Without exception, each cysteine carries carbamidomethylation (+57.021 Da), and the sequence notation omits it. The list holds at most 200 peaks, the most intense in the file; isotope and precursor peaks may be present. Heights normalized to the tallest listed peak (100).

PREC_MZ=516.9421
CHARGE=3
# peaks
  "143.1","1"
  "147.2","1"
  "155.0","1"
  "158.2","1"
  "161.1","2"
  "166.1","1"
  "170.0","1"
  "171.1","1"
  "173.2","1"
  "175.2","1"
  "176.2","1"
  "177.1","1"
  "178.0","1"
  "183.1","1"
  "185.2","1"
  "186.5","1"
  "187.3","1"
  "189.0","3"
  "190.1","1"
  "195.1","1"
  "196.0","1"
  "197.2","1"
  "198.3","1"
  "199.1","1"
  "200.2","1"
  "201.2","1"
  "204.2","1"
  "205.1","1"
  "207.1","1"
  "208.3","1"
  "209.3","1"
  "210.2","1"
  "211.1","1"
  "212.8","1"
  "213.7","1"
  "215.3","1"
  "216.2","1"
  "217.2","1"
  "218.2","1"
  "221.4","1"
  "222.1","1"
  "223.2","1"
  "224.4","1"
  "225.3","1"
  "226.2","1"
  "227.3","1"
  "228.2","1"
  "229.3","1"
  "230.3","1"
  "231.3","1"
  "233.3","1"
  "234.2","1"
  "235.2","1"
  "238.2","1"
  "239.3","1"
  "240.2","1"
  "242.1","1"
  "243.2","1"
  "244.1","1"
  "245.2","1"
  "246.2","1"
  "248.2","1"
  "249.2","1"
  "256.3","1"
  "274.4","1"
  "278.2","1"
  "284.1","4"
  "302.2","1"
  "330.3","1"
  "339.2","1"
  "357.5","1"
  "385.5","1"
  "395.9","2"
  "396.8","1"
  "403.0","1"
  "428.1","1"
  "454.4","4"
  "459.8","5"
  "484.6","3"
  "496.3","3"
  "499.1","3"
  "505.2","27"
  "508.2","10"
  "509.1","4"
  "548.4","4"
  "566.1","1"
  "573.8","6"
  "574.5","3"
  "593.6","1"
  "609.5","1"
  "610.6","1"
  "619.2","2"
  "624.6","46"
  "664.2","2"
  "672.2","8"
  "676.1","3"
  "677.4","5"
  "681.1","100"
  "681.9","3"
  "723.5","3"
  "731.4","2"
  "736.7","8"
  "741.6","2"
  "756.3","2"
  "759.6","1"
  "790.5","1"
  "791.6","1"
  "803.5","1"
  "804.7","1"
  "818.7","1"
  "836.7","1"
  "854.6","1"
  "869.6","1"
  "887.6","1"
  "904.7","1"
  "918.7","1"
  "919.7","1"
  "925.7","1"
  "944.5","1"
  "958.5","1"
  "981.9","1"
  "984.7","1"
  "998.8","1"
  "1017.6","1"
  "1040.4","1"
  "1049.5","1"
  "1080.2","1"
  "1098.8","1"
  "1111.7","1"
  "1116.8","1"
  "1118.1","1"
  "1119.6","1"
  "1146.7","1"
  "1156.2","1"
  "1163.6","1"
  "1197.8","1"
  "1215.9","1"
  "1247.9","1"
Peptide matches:
1. STLTEINIEDTKGK: confident, 99%
Calculated mass: 1547.8043 Da
Cleavages seen: 7 of 13
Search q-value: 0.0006
Protein: Biotin carboxyl carrier protein of acetyl-CoA carboxylase (accB, A0A0H3K8R5)
Residues: 16-29
Residues the ladder does not order: E5-N7, D10-K14
What each peak is:
681.1: y12^2+
624.6: y11^2+
672.2: y12-H2O^2+
573.8: y10^2+
677.4: y6
284.1: b3-H2O
454.4: y12^3+
548.4: y5
189.0: b2
395.9: y7^2+
731.4: y13^2+

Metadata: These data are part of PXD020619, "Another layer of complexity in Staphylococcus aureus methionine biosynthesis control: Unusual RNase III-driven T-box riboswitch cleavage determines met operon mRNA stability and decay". Organism(s): Staphylococcus aureus subsp. aureus str. Newman. Protease used: trypsin. Fragment tolerance: 0.5 m/z.